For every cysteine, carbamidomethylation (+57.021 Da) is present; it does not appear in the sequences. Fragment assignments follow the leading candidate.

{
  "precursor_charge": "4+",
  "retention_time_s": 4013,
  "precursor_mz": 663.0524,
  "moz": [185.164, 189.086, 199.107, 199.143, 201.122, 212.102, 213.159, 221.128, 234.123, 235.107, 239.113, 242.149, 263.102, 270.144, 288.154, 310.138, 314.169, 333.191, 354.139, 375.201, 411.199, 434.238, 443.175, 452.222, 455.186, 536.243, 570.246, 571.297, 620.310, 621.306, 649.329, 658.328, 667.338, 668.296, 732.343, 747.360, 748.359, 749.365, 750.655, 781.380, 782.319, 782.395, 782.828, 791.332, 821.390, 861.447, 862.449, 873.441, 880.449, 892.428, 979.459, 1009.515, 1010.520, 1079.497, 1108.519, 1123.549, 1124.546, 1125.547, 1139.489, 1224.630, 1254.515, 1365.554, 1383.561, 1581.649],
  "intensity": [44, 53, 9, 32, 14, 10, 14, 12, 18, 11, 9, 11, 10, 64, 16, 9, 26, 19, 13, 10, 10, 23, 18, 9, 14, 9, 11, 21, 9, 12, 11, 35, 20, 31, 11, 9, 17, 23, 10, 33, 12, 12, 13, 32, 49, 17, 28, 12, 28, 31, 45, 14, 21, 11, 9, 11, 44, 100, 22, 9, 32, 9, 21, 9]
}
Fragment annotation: y2 333.191; y3 434.238; y4 571.297; y5 658.328; y6 821.390; y6 2+ 411.199; y7 892.428; y8 979.459; y9 1139.489; y9 2+ 570.246; y10 1254.515; y11 1383.561; y13 1581.649; y13 2+ 791.332; b2 189.086; b3 288.154; y11-H2O 1365.554; b3-H2O 270.144; int(SEH) 354.139; int(PTED) 443.175; int(HTVN) 452.222; int(SEHT) 455.186
Best hit: STVISEHTVNPTEDCSAYSHTWK (confidence 99%)
Mods: only the fixed ones | Calculated monoisotopic mass: 2648.1813 Da | Mass error: -0.3 ppm

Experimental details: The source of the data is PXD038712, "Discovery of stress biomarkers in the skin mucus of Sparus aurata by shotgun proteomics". Material from Sparus aurata was analysed. The sample: material: skin mucus; treatment: hypoxia. Digestion was done with trypsin. Mass spectrometer used: Q Exactive.